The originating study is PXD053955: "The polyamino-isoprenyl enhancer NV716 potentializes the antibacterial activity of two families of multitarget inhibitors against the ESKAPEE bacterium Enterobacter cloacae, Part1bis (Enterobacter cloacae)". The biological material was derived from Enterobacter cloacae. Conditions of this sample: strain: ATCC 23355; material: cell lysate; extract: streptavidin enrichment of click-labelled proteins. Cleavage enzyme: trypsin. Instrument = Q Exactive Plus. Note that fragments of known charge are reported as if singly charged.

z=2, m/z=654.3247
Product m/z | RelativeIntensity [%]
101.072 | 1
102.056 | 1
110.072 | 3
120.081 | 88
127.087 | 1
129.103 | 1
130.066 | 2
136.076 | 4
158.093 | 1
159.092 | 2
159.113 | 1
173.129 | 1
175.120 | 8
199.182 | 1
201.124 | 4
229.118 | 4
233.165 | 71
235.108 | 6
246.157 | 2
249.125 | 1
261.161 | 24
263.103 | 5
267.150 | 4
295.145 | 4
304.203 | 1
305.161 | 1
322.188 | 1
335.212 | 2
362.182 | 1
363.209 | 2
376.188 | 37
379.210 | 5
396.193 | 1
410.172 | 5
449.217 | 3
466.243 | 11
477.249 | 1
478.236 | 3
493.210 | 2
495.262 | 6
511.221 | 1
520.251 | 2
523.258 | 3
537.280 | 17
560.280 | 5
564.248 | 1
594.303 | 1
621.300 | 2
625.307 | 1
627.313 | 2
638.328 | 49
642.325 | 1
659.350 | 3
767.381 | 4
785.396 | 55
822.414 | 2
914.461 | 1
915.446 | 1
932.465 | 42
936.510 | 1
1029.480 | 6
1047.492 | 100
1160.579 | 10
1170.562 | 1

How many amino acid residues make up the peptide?
A total of 11 residues.

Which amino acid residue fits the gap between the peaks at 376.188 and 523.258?
A difference of 147.070 is observed; it matches phenylalanine (F), residue mass 147.068.

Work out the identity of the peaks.
120.08 F immonium | 158.09 y1-NH3+ | 175.12 y1+ | 201.12 int LD-CO | 229.12 int LD | 233.17 a2+ | 235.11 int DF-CO | 249.13 int FT | 261.16 b2+ | 263.10 int DF | 267.15 int FF-CO | 295.15 int FF | 305.16 y2-NH3+ | 322.19 y2+ | 362.18 y3-NH3+ | 376.19 b3+ | 379.21 y3+ | 396.19 int FFT | 410.17 int DFF | 449.22 y4-NH3+ | 466.24 y4+ | 495.26 a4+ | 511.22 int DFFT | 520.25 y5-NH3+ | 523.26 b4+ | 537.28 y5+ | 621.30 y6-NH3+ | 638.33 y6+ | 767.38 y7-H2O+ | 785.40 y7+ | 914.46 y8-H2O+ | 915.45 y8-NH3+ | 932.47 y8+ | 1029.48 y9-H2O+ | 1047.49 y9+ | 1160.58 y10+

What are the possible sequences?
FLDFFTASGFR, probability 0.99

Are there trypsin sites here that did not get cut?
The peptide contains none.

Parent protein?
Glucokinase (glk, A0A7H8UEN0), residues 268 to 278.

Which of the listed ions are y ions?
y1, y2, y3, y4, y5, y6, y7, y8, y9 and y10.

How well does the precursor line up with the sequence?
The computed m/z is 654.3246; the error is therefore +0.2 ppm.